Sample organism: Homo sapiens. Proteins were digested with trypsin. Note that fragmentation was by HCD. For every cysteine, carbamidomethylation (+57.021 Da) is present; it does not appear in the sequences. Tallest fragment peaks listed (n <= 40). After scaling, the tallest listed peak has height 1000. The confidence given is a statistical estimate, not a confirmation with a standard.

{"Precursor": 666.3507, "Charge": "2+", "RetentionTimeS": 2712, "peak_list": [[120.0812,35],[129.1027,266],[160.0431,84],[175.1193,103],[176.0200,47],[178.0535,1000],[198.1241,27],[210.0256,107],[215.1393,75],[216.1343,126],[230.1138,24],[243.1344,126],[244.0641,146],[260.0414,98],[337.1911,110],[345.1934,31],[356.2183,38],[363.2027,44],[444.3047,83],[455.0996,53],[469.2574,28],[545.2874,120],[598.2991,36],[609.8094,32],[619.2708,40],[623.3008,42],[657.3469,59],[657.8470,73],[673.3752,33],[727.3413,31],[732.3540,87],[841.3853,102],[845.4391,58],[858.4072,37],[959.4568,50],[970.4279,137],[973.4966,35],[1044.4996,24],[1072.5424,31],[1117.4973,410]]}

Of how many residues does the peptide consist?
Number of residues: 11.

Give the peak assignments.
y1 175.1193
y3 444.3047
y5 673.3752
y5 2+ 337.1911
y9 2+ 545.2874
y10 2+ 609.8094
b2 243.1344
b3 356.2183
b9 1044.4996
y7-NH3 858.4072
y8-NH3 959.4568
y9-NH3 1072.5424
a2 215.1393
precursor-H2O 2+ 657.3469
precursor-H2O 2+ 13C 657.8470

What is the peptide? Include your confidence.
{"LELTSDNDRLR": 0.99}

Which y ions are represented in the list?
y1, y3, y5, y9 and y10.

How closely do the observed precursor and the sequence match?
The theoretical m/z is 666.3493, which gives an error of +2.1 ppm.

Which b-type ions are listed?
b2, b3 and b9.

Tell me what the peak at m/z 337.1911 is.
m/z 337.1911 is labelled y5 2+, which refers to the last 5 residues (NDRLR), charge 2+.